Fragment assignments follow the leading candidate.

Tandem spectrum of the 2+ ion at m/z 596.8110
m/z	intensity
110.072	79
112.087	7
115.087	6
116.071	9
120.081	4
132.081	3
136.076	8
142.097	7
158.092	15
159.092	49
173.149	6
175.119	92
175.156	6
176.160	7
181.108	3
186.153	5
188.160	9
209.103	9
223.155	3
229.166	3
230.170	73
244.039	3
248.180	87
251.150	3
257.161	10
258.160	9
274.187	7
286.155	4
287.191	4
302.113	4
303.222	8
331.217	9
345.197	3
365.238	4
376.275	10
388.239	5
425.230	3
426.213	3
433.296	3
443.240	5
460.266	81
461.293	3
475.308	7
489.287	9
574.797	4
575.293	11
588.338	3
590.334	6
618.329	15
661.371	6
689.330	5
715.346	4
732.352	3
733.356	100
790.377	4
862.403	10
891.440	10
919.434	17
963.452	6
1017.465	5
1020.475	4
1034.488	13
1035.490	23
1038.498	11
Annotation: 175.12 [y1] | 274.19 [y2] | 460.27 [y3] | 575.29 [y4] | 862.40 [y7] | 331.22 [b1] | 388.24 [b2] | 489.29 [b3] | 618.33 [b4] | 733.36 [b5] | 919.43 [b6] | 158.09 [y1-NH3] | 257.16 [y2-NH3] | 443.24 [y3-NH3] | 715.35 [b5-H2O] | 303.22 [a1] | 461.29 [a3] | 590.33 [a4] | 891.44 [a6] | 258.16 [int(WV-CO)] | 286.16 [int(WV)] | 302.11 [int(DW)] | 112.09 [Imm-R-NH3] | 159.09 [Imm-W] | 230.17 [cleaved tag]
Proposed sequence: (tmt)-TGTEDWVR, 99%
Modifications: a TMT 6/10/11-plex tag on the N-terminus; Formula: C49[13C]4H82N13[15N]O17; Monoisotopic mass: 1191.6087 Da; Error: -1.0 ppm; Intensity explained: 59%; Protein's organism: Equus caballus; Measured neutral mass: 1191.607 Da

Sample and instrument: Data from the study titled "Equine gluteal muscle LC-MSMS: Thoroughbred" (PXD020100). Sample species: Equus caballus. The digesting enzyme was trypsin. The data come from Q Exactive HF.